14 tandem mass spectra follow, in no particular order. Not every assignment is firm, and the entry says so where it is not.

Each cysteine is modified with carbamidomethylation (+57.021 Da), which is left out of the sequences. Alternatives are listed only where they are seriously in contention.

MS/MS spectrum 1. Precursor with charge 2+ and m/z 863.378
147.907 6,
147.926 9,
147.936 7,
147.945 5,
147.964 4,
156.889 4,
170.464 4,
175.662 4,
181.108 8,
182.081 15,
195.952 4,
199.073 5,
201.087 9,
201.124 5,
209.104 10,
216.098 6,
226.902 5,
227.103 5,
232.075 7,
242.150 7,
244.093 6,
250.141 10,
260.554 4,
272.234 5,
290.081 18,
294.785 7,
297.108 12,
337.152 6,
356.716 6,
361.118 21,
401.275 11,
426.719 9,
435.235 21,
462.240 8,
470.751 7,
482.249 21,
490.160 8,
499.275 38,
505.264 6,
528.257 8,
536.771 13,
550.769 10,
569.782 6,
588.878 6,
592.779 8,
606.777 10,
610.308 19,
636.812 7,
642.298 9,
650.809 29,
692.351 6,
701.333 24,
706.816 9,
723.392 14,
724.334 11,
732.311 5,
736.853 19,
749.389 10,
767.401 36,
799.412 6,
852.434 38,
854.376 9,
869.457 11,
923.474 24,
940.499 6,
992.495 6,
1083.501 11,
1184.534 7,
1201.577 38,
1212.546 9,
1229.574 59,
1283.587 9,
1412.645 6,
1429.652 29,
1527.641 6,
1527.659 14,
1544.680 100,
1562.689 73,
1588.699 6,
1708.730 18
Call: RRADQIEACEAEDY (secure)
Intensity explained: 60% | Observed mass: 1724.741 Da
Fragment assignments: 1544.680: b13, 1229.574: b10, 1201.577: a10, 852.434: b7-NH3, 499.275: b4, 1429.652: b12, 650.809: b11^2, 923.474: b8-NH3, 435.235: b7^2, 361.118: int. EAC, 482.249: b4-NH3, 610.308: b5-NH3, 290.081: int. CE, 182.081: y1, 723.392: b6-NH3, 297.108: y2, 869.457: b7, 1083.501: b9-NH3, 606.777: b10-NH3^2, 550.769: b9^2, 201.087: int. EA, 706.816: b12-NH3^2, 426.719: b7-NH3^2, 642.298: b11-NH3^2, 1283.587: b11-NH3, 854.376: precursor-H2O^2, 1212.546: b10-NH3, 490.160: int. EACE, 462.240: b8-NH3^2, 232.075: int. AC, 470.751: b8^2, 242.150: int. QI, 1527.641: b13-NH3, 940.499: b8, 216.098: int. DQ-CO, 244.093: int. DQ

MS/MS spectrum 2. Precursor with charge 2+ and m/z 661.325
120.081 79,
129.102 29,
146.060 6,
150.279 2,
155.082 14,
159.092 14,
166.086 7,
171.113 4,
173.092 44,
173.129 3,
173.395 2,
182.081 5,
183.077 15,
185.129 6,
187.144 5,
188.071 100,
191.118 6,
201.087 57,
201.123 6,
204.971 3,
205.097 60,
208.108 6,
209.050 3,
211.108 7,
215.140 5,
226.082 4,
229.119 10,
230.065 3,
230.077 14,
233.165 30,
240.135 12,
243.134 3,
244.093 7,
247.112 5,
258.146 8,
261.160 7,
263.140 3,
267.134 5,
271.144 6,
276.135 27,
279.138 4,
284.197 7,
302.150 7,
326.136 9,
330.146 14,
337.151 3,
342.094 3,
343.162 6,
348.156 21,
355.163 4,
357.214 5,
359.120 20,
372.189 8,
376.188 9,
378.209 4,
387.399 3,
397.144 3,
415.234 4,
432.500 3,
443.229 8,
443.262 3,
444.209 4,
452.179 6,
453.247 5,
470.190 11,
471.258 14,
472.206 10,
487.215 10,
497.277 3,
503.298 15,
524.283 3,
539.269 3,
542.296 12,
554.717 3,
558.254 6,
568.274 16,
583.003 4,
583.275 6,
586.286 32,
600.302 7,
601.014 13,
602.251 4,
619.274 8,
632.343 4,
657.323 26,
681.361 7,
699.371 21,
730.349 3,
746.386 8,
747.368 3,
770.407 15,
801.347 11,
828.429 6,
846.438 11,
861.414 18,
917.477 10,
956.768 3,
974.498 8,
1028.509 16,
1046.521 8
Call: EAFLDNEKVAW (secure)
Intensity explained: 45% | Observed mass: 1320.635 Da
Fragment assignments: 120.081: F immonium, 205.097: y1, 201.087: b2, 173.092: a2, 276.135: y2, 348.156: b3, 359.120: int. DNE, 861.414: y7, 1028.509: b9-H2O, 183.077: b2-H2O, 503.298: y4, 159.092: W immonium, 330.146: b3-H2O, 471.258: int. NEKV, 801.347: b7-H2O, 472.206: int. LDNE, 487.215: int. DNEK, 376.188: int. FLD, 443.229: b4-H2O, 1046.521: b9, 372.189: int. NEK, 746.386: y6, 974.498: y8, 343.162: int. LDN, 558.254: b5-H2O, 357.214: int. EKV, 632.343: y5

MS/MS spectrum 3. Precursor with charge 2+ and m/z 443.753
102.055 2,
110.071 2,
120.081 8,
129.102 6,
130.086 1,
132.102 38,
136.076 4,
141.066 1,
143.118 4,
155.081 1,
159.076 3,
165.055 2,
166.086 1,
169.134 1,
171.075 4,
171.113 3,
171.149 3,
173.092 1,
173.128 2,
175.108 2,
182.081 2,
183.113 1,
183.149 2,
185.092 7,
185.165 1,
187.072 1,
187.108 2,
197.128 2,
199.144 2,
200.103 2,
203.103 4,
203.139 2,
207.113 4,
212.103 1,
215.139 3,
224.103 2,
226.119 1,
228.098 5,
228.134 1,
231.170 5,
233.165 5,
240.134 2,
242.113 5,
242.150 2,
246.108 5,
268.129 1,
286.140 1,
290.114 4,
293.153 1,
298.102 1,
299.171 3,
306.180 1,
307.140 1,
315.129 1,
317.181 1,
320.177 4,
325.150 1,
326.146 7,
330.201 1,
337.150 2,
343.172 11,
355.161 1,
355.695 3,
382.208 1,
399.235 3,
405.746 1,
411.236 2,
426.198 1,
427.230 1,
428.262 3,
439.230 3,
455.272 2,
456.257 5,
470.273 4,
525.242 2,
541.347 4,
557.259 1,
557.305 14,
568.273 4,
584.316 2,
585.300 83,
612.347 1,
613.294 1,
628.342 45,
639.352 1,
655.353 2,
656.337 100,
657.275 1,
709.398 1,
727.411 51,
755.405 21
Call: ADRIEAVL (probable)
Intensity explained: 72% | Observed mass: 885.491 Da
Fragment assignments: 656.337: b6, 585.300: b5, 727.411: a7, 628.342: a6, 132.102: y1, 755.405: b7, 557.305: a5, 343.172: b3, 326.146: b3-NH3, 456.257: b4, 231.170: y2, 143.118: int. AV-CO, 470.273: int. RIEA, 568.273: b5-NH3, 439.230: b4-NH3, 399.235: int. RIE, 428.262: a4, 159.076: a2, 171.113: int. AV, 102.055: E immonium, 293.153: b5^2, 187.072: b2

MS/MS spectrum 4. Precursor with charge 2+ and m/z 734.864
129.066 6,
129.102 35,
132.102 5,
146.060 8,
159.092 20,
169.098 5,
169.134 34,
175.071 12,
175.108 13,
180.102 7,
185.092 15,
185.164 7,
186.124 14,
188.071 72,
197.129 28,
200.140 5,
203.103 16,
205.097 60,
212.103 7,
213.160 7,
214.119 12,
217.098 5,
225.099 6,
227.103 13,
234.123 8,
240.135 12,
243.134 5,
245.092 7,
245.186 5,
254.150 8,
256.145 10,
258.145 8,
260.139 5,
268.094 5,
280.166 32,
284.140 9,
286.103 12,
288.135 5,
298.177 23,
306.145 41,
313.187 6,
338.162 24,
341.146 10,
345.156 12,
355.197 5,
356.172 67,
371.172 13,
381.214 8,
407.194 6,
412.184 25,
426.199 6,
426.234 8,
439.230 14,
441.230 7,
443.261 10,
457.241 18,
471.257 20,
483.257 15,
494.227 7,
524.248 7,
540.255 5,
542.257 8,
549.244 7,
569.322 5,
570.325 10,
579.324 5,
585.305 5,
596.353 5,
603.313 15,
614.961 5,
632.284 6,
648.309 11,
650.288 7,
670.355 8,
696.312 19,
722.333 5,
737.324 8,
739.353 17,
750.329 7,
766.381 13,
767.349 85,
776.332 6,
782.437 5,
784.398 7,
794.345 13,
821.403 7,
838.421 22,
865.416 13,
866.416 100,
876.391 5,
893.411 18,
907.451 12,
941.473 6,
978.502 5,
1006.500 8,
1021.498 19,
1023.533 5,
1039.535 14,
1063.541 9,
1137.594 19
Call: AFHPENAVPVTTW (secure)
Intensity explained: 40% | Observed mass: 1467.713 Da
Fragment assignments: 866.416: b8, 767.349: b7, 356.172: b3, 205.097: y1, 306.145: y2, 280.166: int. PVT-H2O, 412.184: int. PENA, 338.162: b3-H2O, 298.177: int. PVT, 838.421: a8, 159.092: W immonium, 696.312: b6, 739.353: a7, 603.313: y5, 341.146: int. PEN, 750.329: b7-NH3, 407.194: y3, 288.135: y2-H2O, 585.305: y5-H2O

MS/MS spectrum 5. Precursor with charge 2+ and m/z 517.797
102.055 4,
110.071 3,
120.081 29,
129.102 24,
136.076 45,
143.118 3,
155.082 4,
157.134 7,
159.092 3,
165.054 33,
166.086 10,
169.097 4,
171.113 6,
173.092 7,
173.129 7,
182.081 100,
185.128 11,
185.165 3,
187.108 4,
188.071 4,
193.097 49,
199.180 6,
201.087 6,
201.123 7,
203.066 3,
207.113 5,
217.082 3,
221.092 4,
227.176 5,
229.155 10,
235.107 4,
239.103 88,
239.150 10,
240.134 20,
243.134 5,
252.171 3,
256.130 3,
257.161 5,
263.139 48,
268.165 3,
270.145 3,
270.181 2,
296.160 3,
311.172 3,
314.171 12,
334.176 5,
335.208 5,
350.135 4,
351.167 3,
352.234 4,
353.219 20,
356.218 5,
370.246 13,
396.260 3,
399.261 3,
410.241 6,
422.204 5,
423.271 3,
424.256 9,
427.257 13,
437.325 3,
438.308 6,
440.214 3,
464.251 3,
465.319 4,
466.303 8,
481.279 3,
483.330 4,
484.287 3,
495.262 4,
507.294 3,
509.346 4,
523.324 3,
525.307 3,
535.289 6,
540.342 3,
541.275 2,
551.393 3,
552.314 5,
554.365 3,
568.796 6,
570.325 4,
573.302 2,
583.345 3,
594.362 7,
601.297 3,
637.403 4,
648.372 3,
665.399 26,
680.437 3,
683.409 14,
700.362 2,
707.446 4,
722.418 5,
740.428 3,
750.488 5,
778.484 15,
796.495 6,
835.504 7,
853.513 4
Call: QKIIEALGY (probable)
Intensity explained: 54% | Observed mass: 1033.579 Da
Fragment assignments: 182.081: y1, 239.103: y2, 136.076: Y immonium, 665.399: b6-H2O, 240.134: b2-NH3, 353.219: b3-NH3, 778.484: b7-H2O, 683.409: b6, 370.246: b3, 427.257: b8^2, 314.171: int. IEA, 185.128: int. AL, 239.150: b2-H2O, 466.303: b4-NH3, 835.504: b8-H2O, 157.134: int. AL-CO, 594.362: b5-H2O, 173.092: int. EA-CO, 201.087: int. EA, 199.180: int. II-CO, 171.113: int. LG, 796.495: b7, 243.134: int. IE, 334.176: y3-H2O, 356.218: int. IIE, 227.176: int. II, 257.161: b2, 352.234: b3-H2O, 483.330: b4, 221.092: y2-H2O, 465.319: b4-H2O, 853.513: b8, 102.055: E immonium, 296.160: int. IEA-H2O, 143.118: int. LG-CO

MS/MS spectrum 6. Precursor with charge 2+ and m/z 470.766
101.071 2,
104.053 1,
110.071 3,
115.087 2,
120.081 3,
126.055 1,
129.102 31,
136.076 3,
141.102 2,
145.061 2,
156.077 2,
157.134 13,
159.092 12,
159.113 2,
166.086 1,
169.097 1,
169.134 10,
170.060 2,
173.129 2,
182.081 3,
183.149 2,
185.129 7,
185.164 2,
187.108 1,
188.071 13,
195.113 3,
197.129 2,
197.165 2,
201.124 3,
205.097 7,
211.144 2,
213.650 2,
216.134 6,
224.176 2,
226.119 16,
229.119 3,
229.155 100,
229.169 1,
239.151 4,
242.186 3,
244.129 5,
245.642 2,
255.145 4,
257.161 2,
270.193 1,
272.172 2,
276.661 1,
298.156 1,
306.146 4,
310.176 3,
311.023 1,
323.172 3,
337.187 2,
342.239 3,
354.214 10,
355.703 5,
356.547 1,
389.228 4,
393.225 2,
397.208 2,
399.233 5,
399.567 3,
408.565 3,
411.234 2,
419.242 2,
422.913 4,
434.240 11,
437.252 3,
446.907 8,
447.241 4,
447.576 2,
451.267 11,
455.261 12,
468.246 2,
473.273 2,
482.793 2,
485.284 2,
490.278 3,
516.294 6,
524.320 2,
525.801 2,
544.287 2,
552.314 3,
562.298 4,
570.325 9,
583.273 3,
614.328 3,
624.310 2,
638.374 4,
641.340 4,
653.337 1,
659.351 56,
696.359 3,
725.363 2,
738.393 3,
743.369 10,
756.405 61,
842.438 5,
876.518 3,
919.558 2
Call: LAPPQKTW (secure)
Intensity explained: 37% | Observed mass: 939.517 Da
Fragment assignments: 756.405: y6, 659.351: y5, 157.134: a2, 455.261: int. PQKT, 159.092: W immonium, 451.267: int. PPQK, 434.240: y3, 354.214: int. PQK, 185.129: b2, 205.097: y1, 641.340: y5-H2O, 562.298: y4, 306.146: y2, 738.393: y6-H2O, 323.172: int. PPQ, 552.314: int. PPQKT, 101.071: Q immonium, 544.287: y4-H2O

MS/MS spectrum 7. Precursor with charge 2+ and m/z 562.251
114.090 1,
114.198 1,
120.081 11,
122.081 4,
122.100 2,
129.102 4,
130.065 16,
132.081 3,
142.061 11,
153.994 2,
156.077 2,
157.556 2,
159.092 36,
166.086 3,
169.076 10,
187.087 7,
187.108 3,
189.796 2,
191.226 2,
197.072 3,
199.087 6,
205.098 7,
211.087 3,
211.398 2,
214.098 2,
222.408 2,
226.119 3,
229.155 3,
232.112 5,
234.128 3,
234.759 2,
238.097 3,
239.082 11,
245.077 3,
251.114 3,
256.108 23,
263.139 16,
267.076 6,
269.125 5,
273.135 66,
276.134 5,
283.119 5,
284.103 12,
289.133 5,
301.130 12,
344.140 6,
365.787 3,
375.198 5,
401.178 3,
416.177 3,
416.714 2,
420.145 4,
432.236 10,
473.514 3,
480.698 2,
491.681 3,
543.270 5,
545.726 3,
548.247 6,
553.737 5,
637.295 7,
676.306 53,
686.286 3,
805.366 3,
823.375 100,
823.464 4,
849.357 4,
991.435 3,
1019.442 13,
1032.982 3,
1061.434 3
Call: NWFDERAW (probable)
Intensity explained: 59% | Observed mass: 1122.487 Da
Fragment assignments: 823.375: y6, 273.135: a2, 676.306: y5, 159.092: W immonium, 301.130: b2, 284.103: b2-NH3, 120.081: F immonium, 432.236: y3, 187.087: y1-H2O, 205.098: y1, 548.247: int. FDER, 543.270: y4-H2O, 283.119: b2-H2O, 553.737: precursor-NH3^2, 276.134: y2, 805.366: y6-H2O, 401.178: int. DER, 416.177: b6-NH3^2, 991.435: y7-H2O, 245.077: int. DE

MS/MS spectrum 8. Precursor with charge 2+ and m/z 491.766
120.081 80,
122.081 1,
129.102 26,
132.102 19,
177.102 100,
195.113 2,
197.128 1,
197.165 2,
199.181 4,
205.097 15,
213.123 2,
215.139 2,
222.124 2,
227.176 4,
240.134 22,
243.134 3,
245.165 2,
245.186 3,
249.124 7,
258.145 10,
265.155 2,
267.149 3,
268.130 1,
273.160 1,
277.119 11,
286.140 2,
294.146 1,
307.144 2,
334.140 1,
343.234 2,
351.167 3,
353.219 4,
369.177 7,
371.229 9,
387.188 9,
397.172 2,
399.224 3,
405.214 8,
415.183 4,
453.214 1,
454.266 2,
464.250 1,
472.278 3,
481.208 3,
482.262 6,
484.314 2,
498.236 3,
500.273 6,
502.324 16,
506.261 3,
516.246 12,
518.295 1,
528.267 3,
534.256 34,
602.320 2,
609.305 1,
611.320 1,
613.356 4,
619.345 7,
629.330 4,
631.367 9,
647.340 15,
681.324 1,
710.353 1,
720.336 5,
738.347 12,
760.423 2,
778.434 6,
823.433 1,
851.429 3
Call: GFFEKELL (probable)
Intensity explained: 76% | Observed mass: 981.517 Da
Fragment assignments: 177.102: a2, 120.081: F immonium, 534.256: int. FEKE, 240.134: int. EK-H2O, 132.102: y1, 502.324: y4, 205.097: b2, 738.347: b6, 277.119: int. FE, 258.145: int. EK, 387.188: int. EKE, 371.229: int. KEL, 631.367: y5, 405.214: int. FEK, 249.124: int. FE-CO, 369.177: int. EKE-H2O, 778.434: y6, 500.273: int. EKEL, 720.336: b6-H2O, 353.219: int. KEL-H2O, 613.356: y5-H2O, 227.176: y2-H2O, 481.208: b4, 245.186: y2, 243.134: int. EL, 851.429: b7, 215.139: int. EL-CO, 484.314: y4-H2O, 760.423: y6-H2O, 609.305: b5, 823.433: a7, 453.214: a4, 710.353: a6

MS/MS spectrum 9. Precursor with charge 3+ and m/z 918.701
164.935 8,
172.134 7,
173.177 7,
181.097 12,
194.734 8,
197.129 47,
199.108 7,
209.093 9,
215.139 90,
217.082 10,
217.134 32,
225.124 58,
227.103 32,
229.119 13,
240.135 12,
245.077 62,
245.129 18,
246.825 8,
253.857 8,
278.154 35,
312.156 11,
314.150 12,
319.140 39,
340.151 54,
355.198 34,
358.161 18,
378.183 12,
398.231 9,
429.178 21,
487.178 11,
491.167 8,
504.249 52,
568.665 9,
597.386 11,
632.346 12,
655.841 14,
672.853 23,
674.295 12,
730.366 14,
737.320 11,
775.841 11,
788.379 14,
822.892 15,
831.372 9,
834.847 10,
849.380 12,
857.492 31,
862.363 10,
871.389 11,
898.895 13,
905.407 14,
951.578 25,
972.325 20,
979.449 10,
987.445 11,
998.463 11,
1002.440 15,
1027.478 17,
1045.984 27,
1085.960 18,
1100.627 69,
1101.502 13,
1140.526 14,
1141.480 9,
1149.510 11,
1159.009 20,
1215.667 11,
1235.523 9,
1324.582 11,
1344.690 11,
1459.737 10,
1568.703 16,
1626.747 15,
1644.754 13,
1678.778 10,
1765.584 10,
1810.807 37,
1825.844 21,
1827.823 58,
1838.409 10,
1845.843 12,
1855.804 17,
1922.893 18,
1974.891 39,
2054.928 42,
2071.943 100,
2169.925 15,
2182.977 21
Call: unidentified
Observed mass: 2753.081 Da

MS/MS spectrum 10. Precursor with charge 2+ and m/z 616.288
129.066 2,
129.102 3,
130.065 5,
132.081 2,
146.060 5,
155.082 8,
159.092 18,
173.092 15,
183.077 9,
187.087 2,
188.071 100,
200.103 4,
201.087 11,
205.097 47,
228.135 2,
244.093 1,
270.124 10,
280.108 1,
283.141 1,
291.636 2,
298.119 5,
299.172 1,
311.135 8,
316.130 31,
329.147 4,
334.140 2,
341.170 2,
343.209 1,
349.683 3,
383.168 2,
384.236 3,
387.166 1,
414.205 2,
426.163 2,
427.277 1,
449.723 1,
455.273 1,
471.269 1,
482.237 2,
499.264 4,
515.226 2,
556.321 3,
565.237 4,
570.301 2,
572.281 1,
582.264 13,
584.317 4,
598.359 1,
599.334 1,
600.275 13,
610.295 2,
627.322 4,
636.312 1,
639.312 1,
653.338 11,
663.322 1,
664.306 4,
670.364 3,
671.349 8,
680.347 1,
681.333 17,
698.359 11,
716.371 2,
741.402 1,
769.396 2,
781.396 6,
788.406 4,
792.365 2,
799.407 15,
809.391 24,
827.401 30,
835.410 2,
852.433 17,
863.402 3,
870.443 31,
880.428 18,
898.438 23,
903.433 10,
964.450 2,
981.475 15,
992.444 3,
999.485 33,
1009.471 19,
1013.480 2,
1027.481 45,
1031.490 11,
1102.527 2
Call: EAQDRVQAEW (secure)
Intensity explained: 64% | Observed mass: 1230.561 Da
Fragment assignments: 205.097: y1, 1027.481: b9, 999.485: a9, 316.130: y2-H2O, 870.443: a8, 827.401: b7, 809.391: b7-H2O, 898.438: b8, 1009.471: b9-H2O, 159.092: W immonium, 880.428: b8-H2O, 681.333: b6-H2O, 799.407: a7, 173.092: a2, 582.264: b5-H2O, 600.275: b5, 1031.490: y8, 201.087: b2, 903.433: y7, 183.077: b2-H2O, 311.135: b3-H2O, 200.103: int. AQ, 788.406: y6, 499.264: int. QDRV, 329.147: b3, 384.236: int. RVQ, 291.636: b5-H2O^2, 187.087: y1-H2O, 228.135: int. VQ, 1102.527: y9, 334.140: y2, 414.205: b7^2, 515.226: y4-H2O, 1013.480: y8-H2O, 426.163: b4-H2O, 341.170: b6-H2O^2, 455.273: int. RVQA, 572.281: a5, 387.166: y3-H2O, 244.093: int. QD, 299.172: int. VQA, 449.723: b8^2

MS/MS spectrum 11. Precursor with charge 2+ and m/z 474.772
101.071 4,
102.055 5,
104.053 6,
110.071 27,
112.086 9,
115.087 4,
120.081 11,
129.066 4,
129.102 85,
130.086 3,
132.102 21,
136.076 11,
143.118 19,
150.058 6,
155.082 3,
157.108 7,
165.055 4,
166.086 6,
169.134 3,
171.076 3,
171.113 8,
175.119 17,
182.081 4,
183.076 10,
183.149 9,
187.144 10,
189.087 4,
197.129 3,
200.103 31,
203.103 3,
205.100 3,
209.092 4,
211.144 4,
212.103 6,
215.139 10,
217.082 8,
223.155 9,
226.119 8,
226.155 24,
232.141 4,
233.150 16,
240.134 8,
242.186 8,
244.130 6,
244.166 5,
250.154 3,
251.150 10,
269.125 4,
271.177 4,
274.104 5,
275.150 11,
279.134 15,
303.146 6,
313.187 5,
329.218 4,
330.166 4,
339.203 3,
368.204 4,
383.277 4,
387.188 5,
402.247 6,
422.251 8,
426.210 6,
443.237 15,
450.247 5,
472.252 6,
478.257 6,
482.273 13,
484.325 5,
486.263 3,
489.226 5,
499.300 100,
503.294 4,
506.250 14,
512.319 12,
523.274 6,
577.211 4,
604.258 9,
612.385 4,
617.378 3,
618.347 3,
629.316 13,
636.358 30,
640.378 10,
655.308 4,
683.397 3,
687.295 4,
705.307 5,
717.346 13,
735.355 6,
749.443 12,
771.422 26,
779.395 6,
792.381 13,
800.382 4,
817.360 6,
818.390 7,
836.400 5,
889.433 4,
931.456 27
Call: AQLHPGGRL (probable)
Intensity explained: 30% | Observed mass: 947.529 Da
Fragment assignments: 499.300: y5, 200.103: b2, 636.358: y6, 110.071: H immonium, 132.102: y1, 482.273: y5-NH3, 749.443: y7, 183.076: b2-NH3, 112.086: R-NH3 immonium, 422.251: a4, 402.247: y4, 212.103: int. PGG, 450.247: b4, 313.187: b3, 271.177: y2-NH3, 368.204: int. PGGR, 101.071: Q immonium, 250.154: y5^2

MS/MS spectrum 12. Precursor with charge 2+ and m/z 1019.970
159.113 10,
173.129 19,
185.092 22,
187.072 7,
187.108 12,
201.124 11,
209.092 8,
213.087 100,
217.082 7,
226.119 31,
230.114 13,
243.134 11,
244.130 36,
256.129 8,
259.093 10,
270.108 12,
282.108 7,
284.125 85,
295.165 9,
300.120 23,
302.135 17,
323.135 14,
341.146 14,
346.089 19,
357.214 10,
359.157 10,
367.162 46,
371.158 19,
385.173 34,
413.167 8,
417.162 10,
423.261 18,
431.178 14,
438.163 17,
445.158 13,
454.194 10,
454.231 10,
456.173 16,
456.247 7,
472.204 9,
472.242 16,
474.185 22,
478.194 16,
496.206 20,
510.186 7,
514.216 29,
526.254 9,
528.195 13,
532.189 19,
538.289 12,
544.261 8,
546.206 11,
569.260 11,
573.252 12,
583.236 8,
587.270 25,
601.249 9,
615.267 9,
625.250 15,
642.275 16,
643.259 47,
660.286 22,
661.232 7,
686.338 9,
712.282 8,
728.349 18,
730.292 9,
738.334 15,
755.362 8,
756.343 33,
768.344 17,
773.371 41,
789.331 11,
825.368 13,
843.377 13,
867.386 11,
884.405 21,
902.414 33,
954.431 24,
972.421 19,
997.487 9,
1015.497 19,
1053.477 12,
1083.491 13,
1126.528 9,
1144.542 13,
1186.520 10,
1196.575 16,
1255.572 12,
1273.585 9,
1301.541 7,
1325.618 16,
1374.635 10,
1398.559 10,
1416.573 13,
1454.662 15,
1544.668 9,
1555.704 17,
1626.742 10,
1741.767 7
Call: LSPDATEELESVDDDKIY (probable)
Intensity explained: 12% | Observed mass: 2037.925 Da
Fragment assignments: 173.129: a2, 423.261: y3, 768.344: y6, 1555.704: y13, 1196.575: y10, 1325.618: y11, 1454.662: y12, 1083.491: y9, 825.368: b8-H2O, 843.377: b8, 538.289: y4, 201.124: b2, 1626.742: y14, 295.165: y2, 1741.767: y15

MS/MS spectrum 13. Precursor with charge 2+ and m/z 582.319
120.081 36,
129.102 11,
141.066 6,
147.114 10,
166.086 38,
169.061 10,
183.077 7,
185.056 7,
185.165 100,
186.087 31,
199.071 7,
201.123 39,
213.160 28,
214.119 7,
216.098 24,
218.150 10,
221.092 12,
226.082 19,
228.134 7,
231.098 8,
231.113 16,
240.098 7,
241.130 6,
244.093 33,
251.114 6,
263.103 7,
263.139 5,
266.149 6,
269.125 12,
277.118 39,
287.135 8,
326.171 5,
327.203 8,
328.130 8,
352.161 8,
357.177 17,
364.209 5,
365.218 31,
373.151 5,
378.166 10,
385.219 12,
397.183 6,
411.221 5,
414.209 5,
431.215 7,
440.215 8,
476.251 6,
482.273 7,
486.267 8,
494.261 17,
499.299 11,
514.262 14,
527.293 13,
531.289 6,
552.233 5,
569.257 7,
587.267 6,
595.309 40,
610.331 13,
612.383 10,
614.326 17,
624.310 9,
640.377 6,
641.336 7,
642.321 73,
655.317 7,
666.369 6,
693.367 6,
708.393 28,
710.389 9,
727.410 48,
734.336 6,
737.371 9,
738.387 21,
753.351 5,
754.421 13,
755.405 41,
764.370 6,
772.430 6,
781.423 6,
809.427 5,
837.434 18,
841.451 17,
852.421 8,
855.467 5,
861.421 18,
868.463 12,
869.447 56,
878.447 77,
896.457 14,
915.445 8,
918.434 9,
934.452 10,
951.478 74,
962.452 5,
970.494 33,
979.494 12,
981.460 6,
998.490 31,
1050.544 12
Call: no peptide assigned
Observed mass: 1162.623 Da

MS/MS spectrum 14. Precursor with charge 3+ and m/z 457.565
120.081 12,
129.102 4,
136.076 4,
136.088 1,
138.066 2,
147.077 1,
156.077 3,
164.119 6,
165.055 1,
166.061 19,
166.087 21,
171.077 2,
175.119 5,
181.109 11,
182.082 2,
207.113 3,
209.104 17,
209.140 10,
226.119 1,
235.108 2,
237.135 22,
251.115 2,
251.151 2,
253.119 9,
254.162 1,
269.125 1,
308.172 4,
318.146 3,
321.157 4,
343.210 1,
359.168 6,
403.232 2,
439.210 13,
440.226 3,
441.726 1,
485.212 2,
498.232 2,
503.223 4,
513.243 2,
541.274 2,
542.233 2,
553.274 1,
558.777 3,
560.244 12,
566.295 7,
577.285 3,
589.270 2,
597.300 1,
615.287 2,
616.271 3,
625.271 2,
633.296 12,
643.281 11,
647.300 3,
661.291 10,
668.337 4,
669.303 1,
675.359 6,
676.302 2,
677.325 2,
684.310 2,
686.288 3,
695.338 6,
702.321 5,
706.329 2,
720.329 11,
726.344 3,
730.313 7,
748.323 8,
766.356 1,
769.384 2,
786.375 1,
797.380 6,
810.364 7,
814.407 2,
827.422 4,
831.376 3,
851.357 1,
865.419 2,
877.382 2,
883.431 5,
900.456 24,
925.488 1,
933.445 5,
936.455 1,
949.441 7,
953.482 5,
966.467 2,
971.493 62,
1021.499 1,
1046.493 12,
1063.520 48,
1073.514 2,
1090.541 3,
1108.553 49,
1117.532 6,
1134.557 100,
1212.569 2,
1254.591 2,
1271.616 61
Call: VHAPRDEVERY (secure)
Intensity explained: 41% | Observed mass: 1369.673 Da
Fragment assignments: 1134.557: y9, 1271.616: y10, 1063.520: y8, 237.135: b2, 1046.493: y8-NH3, 209.140: a2, 810.364: y6, 566.295: y4, 949.441: y7-NH3, 695.338: y5, 1117.532: y9-NH3, 308.172: b3, 136.076: Y immonium, 321.157: y2-NH3, 726.344: int. PRDEVE, 440.226: int. APRD, 558.777: y9-H2O^2, 182.082: y1, 1254.591: y10-NH3, 966.467: y7, 498.232: int. PRDE, 677.325: y5-H2O, 597.300: int. PRDEV

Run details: Organism(s): Caenorhabditis elegans. enzyme=chymotrypsin.